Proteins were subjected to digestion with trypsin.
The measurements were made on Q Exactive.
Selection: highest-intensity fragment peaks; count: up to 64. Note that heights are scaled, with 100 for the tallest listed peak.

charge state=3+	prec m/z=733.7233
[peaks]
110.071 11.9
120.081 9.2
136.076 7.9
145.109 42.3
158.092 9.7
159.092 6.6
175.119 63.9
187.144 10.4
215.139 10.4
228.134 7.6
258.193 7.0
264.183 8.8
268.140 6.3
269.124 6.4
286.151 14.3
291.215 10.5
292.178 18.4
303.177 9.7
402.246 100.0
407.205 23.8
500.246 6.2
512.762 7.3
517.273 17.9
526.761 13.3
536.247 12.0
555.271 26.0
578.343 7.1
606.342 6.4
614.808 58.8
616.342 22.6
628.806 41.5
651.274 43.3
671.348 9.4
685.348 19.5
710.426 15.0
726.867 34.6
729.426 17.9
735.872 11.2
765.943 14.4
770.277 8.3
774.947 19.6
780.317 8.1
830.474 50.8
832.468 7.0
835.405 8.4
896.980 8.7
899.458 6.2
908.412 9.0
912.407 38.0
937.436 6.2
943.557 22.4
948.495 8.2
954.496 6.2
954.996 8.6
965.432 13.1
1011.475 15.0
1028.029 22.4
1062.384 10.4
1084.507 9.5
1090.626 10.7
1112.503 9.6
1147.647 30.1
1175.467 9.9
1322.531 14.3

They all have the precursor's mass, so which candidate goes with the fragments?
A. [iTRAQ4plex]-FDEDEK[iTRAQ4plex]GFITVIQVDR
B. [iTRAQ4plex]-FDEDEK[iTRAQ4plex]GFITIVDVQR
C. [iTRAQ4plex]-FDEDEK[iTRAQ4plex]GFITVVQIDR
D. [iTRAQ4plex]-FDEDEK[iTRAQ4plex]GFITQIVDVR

[iTRAQ4plex]-FDEDEK[iTRAQ4plex]GFITIVDVQR (B). The number of matched b and y ions is 22 for A, 26 for B, 21 for C and 21 for D.

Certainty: 99%
Annotated peaks:
175.119,y1 +R
303.177,y2 +Q
402.246,y3 +V
517.273,y4 +D
616.342,y5 +V
729.426,y6 +I
830.474,y7 +T
943.557,y8 +I
1090.626,y9 +F
1147.647,y10 +G
710.426,y11²⁺ +K[iTRAQ4plex]
774.947,y12²⁺ +E
832.468,y13²⁺ +D
896.980,y14²⁺ +E
954.496,y15²⁺ +D
292.178,b1 +[iTRAQ4plex]-F
407.205,b2 +D
536.247,b3 +E
651.274,b4 +D
780.317,b5 +E
526.761,b6²⁺ +K[iTRAQ4plex]
555.271,b7²⁺ +G
628.806,b8²⁺ +F
685.348,b9²⁺ +I
735.872,b10²⁺ +T
899.458,b13²⁺ +IVD
158.092,y1-NH3
286.151,y2-NH3
500.246,y4-NH3
765.943,y12-H2O²⁺
726.867,b10-H2O²⁺
264.183,a1
187.144,internal-IT-CO
215.139,internal-IT
228.134,internal-VQ
120.081,immonium F
145.109,tag ion
954.996,y15²⁺+i